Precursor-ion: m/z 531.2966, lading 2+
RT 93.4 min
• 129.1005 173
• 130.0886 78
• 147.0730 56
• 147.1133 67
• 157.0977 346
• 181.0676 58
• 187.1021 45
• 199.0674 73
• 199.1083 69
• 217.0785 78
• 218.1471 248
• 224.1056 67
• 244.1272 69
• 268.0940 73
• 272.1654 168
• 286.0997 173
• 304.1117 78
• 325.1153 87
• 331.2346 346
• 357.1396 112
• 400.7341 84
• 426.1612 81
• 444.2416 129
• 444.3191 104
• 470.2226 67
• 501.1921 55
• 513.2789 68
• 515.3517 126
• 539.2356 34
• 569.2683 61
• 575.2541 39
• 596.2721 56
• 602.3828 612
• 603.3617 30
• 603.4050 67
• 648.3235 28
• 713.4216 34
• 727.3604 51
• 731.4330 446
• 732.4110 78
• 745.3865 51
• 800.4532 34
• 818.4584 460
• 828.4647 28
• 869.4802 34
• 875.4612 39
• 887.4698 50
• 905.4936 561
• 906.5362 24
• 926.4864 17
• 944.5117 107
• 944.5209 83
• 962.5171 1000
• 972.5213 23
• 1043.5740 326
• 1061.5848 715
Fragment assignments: a2 at 129.1005; y1-NH3 at 130.0886; y1 at 147.1133; b2 at 157.0977; y2 at 218.1471; b3 at 244.1272; int. SSE at 304.1117; y3 at 331.2346; y8-H2O^2+ at 400.7341; y9-H2O^2+ at 444.2416; y4 at 444.3191; y5 at 515.3517; y6 at 602.3828; y7-H2O at 713.4216; y7 at 731.4330; y8-H2O at 800.4532; y8 at 818.4584; y9-H2O at 887.4698; y9 at 905.4936; y10-H2O at 944.5117; y10 at 962.5171; prec at 1061.5848
Best hit: VGSSESALLAK (very strong, 99%)
Mods: none
Chemical formula: C45H80N12O17
Theoretical neutral mass: 1060.5764 Da
Bond coverage: 10 of 10
Observed mass: 1060.579 Da

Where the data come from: Experimental condition: organism: Hordeum vulgare; material: seed embryo; extract: phosphopeptide enrichment (HAMMOC). Digestion: trypsin. The mass spectrometer was TripleTOF 5600.